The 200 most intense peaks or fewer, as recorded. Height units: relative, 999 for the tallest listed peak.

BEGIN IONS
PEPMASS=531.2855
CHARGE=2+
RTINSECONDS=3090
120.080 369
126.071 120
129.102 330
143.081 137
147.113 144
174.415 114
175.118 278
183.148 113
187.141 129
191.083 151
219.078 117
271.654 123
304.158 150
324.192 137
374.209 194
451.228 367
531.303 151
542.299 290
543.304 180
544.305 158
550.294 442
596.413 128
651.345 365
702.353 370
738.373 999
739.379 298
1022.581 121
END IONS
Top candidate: (-17.03)-QLVSTVFER - 99%
Calculated mass: 1060.5553 Da
Intensity explained: 53%
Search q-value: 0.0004
Organism: Caenorhabditis elegans
Residues the ladder does not order: Q1-V3
Assigned peaks: 120.080 immonium F; 175.118 y1; 304.158 y2; 324.192 b3; 451.228 y3; 550.294 y4; 651.345 y5; 738.373 y6; 739.379 y6 isotope

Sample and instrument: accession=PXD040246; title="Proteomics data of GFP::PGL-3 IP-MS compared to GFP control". The sample under study is from Caenorhabditis elegans. Proteins were subjected to digestion with trypsin. How were the spectra acquired? On Orbitrap Exploris 480, using HCD.